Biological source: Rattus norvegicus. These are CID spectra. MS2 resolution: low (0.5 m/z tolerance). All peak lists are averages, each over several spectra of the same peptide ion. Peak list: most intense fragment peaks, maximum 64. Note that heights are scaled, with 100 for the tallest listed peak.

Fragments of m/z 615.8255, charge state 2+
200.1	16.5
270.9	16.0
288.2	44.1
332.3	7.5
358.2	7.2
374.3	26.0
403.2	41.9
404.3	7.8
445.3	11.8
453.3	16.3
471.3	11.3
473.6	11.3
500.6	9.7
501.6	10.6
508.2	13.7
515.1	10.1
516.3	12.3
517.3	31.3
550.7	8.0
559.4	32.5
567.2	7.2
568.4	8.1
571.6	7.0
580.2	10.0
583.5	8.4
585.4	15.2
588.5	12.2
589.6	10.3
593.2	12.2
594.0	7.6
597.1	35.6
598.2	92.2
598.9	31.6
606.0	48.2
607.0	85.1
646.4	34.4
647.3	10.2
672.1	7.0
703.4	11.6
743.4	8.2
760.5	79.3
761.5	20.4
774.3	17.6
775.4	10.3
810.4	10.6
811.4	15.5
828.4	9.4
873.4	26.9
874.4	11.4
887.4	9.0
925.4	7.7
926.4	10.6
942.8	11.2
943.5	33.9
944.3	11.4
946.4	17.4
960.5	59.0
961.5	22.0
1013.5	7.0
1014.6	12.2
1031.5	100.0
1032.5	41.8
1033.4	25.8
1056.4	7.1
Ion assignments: b2 200.1 | y2 288.2 | b4 358.2 | y3 403.2 | y3 iso1 404.3 | b5-H2O 453.3 | b5 471.3 | y10++ 516.3 | y5 559.4 | b6-H2O 567.2 | b6 585.4 | prec-H2O++ 607.0 | y6 646.4 | y6 iso1 647.3 | b7 672.1 | y7-NH3 743.4 | y7 760.5 | y7 iso1 761.5 | b9-H2O 810.4 | b9-NH3 811.4 | b9 828.4 | y8 873.4 | y8 iso1 874.4 | b10-H2O 925.4 | b10-NH3 926.4 | b10 943.5 | y9 960.5 | y9 iso1 961.5 | y10-H2O 1013.5 | y10-NH3 1014.6 | y10 1031.5 | y10 iso1 1032.5 | b11 1056.4
Peptide: AQASLNSGVDLR, probability 0.99
Modified residues: none
Chemical formula: C50H87N17O19
Theoretical neutral mass: 1229.6364 Da
Residues whose order the peaks leave open: A1-Q2, G8-V9